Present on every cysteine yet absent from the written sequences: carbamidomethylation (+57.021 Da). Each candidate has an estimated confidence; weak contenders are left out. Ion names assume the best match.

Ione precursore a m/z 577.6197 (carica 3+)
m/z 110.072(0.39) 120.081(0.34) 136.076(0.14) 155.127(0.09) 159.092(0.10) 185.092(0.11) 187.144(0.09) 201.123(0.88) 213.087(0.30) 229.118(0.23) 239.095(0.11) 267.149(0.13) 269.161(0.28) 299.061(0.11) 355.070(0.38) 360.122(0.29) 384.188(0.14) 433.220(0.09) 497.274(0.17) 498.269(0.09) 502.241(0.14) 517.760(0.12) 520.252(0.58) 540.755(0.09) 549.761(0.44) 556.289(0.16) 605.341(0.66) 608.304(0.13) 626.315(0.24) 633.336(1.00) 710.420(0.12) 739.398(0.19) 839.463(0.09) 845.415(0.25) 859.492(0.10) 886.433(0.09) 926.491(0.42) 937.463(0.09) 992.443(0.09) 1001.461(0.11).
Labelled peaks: imm(H) at 110.072 | imm(F) at 120.081 | internal PD-CO at 185.092 | internal SI at 201.123 | internal PD at 213.087 | internal LD at 229.118 | y2 at 269.161 | internal PDM(+15.99) at 360.122 | y3 at 384.188 | b3 at 433.220 | y4 at 497.274 | b4-H2O at 502.241 | y9-CH4SO^2 at 517.760 | b4 at 520.252 | y9-H2O^2 at 540.755 | y9^2 at 549.761 | precursor-CH4SO^3 at 556.289 | a5 at 605.341 | y5-H2O at 608.304 | y5 at 626.315 | b5 at 633.336 | y6 at 739.398 | b7 at 845.415 | y7 at 886.433 | y8-CH4SO at 937.463 | b8 at 992.443 | y8 at 1001.461
Best hit: RFESIPDM(+15.99)LELDHL
Chance of being right: 99%
Not ruled out: none
Mods: oxidation on M8
Calculated monoisotopic mass: 1729.8345 Da
Precursor mass error: +1.6 ppm
Intensity explained: 79%
Cleavages seen: 10 of 13
Protein: UTP--glucose-1-phosphate uridylyltransferase (UGP2, Q16851)
Species: Homo sapiens
Precursor neutral mass: 1729.837 Da

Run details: Sample: Homo sapiens. Fragmentation | HCD.